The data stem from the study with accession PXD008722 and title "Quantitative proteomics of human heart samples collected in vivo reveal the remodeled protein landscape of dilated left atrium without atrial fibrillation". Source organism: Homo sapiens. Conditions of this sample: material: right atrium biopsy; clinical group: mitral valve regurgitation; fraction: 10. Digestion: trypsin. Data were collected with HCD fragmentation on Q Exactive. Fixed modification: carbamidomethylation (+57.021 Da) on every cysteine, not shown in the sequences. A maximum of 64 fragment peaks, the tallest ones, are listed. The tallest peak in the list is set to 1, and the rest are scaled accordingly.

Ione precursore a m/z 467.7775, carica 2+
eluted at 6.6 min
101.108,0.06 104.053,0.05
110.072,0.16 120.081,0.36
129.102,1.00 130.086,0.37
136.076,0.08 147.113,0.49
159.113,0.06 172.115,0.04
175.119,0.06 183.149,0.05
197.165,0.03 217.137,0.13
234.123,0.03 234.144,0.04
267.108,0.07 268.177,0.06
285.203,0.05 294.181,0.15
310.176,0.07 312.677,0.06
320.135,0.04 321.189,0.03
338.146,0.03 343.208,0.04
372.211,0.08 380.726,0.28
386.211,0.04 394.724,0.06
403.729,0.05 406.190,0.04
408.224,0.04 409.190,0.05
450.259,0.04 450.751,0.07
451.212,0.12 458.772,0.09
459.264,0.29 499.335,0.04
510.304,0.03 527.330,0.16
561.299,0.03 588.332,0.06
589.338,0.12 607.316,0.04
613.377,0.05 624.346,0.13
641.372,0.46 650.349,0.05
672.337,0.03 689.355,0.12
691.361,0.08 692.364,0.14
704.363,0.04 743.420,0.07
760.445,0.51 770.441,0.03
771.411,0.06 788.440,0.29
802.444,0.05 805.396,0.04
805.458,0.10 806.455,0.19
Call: KRIENFK
Chance of being right: 99%
PTMs: none | Chemical formula: C42H71N13O11 | Explained intensity: 66% | Precursor neutral mass: 933.540 Da | Stretches of unproven order: I3-E4
Peak annotations: 147.113 is y1 | 294.181 is y2 | 408.224 is y3 | 650.349 is y5 | 806.455 is y6 | 403.729 is y6^2+ | 285.203 is b2 | 527.330 is b4 | 641.372 is b5 | 321.189 is b5^2+ | 788.440 is b6 | 394.724 is b6^2+ | 129.102 is y1-H2O | 130.086 is y1-NH3 | 268.177 is b2-NH3 | 510.304 is b4-NH3 | 624.346 is b5-NH3 | 312.677 is b5-NH3^2+ | 771.411 is b6-NH3 | 386.211 is b6-NH3^2+ | 101.108 is a1 | 499.335 is a4 | 613.377 is a5 | 760.445 is a6 | 458.772 is p-H2O^2+ | 459.264 is p-NH3^2+ | 120.081 is imm F